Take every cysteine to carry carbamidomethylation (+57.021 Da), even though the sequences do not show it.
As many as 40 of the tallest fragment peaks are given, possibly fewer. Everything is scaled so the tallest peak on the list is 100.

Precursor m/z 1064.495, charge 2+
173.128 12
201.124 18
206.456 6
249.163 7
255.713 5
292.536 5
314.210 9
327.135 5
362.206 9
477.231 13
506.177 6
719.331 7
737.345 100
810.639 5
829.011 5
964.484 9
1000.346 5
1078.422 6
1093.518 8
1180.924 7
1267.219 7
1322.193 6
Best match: SIIYNNDSQENIPYDNTK
Confidence: 0.90
Mods: none
Calculated monoisotopic mass: 2126.9756 Da
Matched intensity: 71%
Bonds covered: 7 of 17
Precursor neutral mass: 2126.975 Da
Fragment assignments: a2 173.128; b2 201.124; b3 314.210; y3 362.206; y4 477.231; y6-H2O 719.331; y6 737.345; y8 964.484; y9 1093.518

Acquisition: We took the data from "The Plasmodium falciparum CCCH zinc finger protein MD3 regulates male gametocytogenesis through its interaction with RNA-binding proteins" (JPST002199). The sample: organism: Plasmodium falciparum. Peptides were generated by digestion with trypsin. Which fragmentation method? HCD.